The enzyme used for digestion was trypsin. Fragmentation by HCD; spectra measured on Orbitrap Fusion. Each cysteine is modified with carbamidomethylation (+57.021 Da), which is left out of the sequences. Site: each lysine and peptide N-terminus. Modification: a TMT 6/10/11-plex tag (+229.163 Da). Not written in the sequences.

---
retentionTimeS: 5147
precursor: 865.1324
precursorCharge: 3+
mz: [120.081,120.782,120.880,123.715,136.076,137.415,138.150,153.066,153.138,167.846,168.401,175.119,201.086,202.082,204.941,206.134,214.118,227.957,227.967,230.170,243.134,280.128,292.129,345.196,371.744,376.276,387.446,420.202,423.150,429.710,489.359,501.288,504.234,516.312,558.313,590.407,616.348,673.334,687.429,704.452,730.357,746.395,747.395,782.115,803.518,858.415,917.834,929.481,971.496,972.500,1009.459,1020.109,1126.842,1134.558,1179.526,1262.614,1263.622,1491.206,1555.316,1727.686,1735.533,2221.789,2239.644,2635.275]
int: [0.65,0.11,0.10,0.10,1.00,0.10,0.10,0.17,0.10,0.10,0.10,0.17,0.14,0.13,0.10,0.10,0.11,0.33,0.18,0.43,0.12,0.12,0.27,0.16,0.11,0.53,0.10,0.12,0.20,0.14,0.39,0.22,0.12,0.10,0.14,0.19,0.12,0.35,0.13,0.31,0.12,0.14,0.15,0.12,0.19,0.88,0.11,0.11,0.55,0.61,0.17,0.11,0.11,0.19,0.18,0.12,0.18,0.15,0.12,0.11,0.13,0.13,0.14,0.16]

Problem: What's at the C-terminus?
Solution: Lysine, written K.

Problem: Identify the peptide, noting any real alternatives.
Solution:
1) DGVGDGQLYQVVNSEVNTLK: confident

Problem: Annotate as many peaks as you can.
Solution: immonium Y = 136.08, int. NS = 202.08, int. VN = 214.12, intact tag = 230.17, int. YQ = 292.13, b1 = 345.20, y1 = 376.28, y2 = 489.36, b3 = 501.29, b4 = 558.31, y3 = 590.41, b5 = 673.33, y4-NH3 = 687.43, y4 = 704.45, b6 = 730.36, y5 = 803.52, b7 = 858.42, b8 = 971.50, b8+i = 972.50, b9 = 1134.56, b10 = 1262.61, b10+i = 1263.62

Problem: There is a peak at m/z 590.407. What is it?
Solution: At m/z 590.407 the ion is y3, which denotes the last 3 residues (TLK), charge 1+.

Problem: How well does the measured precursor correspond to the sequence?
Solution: Compared with the calculated m/z (865.1340), the error amounts to -1.8 ppm.